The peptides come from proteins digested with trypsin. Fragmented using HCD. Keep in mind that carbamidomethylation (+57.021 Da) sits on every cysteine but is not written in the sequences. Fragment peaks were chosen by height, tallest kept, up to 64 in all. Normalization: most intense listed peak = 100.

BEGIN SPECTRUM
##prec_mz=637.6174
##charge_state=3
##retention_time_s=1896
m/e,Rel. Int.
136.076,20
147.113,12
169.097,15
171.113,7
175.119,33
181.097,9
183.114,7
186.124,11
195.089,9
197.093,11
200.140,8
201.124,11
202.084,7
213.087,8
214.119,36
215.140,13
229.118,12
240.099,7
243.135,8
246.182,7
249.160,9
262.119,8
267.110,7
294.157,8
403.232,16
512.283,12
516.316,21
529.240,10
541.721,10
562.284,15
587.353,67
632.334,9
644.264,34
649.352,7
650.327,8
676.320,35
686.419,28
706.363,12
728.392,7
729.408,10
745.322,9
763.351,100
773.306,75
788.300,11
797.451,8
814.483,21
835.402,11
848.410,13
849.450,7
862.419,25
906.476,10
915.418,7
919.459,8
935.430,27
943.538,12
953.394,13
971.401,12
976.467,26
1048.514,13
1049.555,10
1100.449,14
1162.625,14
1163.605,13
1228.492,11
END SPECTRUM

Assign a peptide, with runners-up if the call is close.
VNDESNEFNVSNCQVR
Certainty: 99%

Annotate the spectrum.
y6 (763.35); b2 (214.12); y5 (676.32); y1 (175.12); y8 (976.47); y7 (862.42); b7 (788.30); b2-17 (197.09); a2 (186.12)

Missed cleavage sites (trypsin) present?
Count: 0.

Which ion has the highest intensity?
Ion: y6. m/z: 763.351. Corresponds to the last 6 residues (SNCQVR), charge 1+.